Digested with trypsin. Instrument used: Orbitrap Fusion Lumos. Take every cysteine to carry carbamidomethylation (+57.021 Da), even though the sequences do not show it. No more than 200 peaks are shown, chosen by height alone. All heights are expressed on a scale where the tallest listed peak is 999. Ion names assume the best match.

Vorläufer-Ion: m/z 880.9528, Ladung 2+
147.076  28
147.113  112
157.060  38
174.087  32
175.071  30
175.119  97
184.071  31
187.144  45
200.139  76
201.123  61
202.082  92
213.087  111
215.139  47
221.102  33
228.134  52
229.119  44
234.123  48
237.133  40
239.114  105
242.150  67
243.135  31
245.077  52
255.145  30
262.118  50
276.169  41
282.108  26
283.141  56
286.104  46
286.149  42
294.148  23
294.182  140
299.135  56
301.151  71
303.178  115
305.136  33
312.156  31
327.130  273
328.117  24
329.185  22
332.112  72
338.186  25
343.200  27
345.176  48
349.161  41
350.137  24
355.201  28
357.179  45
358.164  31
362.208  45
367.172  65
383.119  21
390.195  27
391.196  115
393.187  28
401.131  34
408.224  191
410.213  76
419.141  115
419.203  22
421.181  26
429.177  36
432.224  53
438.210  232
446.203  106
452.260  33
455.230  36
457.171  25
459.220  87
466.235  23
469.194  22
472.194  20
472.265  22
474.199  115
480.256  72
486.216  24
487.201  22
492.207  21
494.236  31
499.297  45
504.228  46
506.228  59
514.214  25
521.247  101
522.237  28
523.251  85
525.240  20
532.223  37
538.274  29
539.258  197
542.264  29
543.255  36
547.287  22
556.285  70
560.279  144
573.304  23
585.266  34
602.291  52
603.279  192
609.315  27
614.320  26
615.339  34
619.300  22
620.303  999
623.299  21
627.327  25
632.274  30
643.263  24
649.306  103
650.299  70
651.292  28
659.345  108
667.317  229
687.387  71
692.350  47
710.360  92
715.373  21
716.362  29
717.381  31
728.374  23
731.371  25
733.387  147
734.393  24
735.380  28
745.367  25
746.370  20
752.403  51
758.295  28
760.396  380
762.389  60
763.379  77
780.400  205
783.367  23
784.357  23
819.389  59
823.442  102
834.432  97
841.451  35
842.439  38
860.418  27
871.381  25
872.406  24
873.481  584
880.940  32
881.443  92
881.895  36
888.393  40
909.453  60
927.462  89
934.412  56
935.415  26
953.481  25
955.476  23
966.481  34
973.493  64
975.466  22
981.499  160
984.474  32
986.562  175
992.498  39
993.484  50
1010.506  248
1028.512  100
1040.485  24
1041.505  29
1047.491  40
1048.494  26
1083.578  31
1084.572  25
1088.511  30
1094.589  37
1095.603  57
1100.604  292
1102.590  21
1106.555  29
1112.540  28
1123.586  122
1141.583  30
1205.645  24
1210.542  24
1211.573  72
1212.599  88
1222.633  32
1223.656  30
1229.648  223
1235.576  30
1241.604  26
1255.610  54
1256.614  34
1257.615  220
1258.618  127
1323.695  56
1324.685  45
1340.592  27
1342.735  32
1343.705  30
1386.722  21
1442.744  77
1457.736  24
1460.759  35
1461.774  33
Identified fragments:
- y1+, 147.113
- y2+, 294.182
- y3+, 408.224
- y4+, 523.251
- y5+, 620.303
- y6+, 733.387
- y7+, 834.432
- y8+, 981.499
- y9+, 1094.589
- y11+, 1323.695
- y12+, 1460.759
- b2+, 202.082
- b3+, 301.151
- b4+, 438.210
- b5+, 539.258
- b6+, 667.317
- b7+, 780.400
- b8+, 927.462
- b9+, 1028.512
- y2-H2O+, 276.169
- y3-NH3+, 391.196
- y4-NH3+, 506.228
- y5-H2O+, 602.291
- y5-NH3+, 603.279
- y6-H2O+, 715.373
- y6-NH3+, 716.362
- y12-H2O+, 1442.744
- b2-H2O+, 184.071
- b3-H2O+, 283.141
- b4-NH3+, 421.181
- b5-H2O+, 521.247
- b6-H2O+, 649.306
- b7-H2O+, 762.389
- b7-NH3+, 763.379
- b8-H2O+, 909.453
- b8-H2O++, 455.230
- b9-H2O+, 1010.506
- b10-H2O+, 1123.586
- a2+, 174.087
- a4+, 410.213
- a7+, 752.403
- int TL-CO, 187.144
- int PD, 213.087
- int TL, 215.139
- int HT-H2O, 221.102
- int NF-CO, 234.123
- int VH, 237.133
- int HT, 239.114
- int QI, 242.150
- int NF, 262.118
- int PDN, 327.130
- int TQI, 343.200
- int HTQ-H2O, 349.161
- int IFT, 362.208
- int HTQ, 367.172
- int PDNF, 474.199
- int HTQI, 480.256
- y6+ isotope, 734.393
- y12+ isotope, 1461.774
Best candidate: NSVHTQIFTLPDNFK
Conf.: near certain, 99%
PTMs: none | Calculated monoisotopic mass: 1759.8893 Da | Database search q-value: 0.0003 | Source protein: Persulfide dioxygenase ETHE1, mitochondrial (g.29162, A0A1B6FJV1) | Protein positions: 216-230 | Observed mass: 1759.891 Da